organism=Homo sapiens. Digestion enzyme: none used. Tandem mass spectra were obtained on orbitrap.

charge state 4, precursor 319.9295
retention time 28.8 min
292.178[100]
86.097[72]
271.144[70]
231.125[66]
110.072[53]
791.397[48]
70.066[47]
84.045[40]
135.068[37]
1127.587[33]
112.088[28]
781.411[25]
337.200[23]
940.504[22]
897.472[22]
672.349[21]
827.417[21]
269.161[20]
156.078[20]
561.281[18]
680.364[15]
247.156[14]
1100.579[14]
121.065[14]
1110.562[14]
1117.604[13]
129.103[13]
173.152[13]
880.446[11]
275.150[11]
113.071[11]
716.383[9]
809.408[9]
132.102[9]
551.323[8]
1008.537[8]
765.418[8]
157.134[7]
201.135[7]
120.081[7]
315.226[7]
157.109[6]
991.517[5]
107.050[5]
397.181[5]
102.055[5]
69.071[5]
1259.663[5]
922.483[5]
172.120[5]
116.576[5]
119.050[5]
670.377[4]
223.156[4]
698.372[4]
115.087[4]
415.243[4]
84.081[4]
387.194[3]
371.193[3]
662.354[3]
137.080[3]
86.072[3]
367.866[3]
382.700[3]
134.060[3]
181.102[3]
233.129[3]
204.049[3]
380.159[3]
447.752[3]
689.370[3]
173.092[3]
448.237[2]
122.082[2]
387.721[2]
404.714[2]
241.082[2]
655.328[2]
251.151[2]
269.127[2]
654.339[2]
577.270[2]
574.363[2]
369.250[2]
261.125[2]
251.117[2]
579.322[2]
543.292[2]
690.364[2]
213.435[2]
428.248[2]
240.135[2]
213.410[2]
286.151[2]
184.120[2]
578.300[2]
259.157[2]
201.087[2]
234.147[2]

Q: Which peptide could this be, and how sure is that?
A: {"RYQERFKHI": "99%"}

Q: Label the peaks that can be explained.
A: 292.178 is a2, 86.097 is immonium L/I, 110.072 is immonium H, 84.045 is immonium E-H2O, 1127.587 is b8-H2O, 112.088 is immonium R-NH3, 940.504 is y7-NH3, 269.161 is y2, 561.281 is int. QERF, 880.446 is b6, 132.102 is y1, 1008.537 is b7, 120.081 is immonium F, 991.517 is b7-NH3, 102.055 is immonium E, 415.243 is y6(2+), 84.081 is immonium K-NH3, 448.237 is b3, 251.151 is y2-H2O, 577.270 is b4, 234.147 is y5(3+)

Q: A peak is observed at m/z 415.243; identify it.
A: The ion at m/z 415.243 is y6(2+), corresponding to the last 6 residues (ERFKHI), charge 2+.

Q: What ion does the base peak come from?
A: The annotation at m/z 292.178 is a2, which stands for the first 2 residues (RY), charge 1+, minus CO.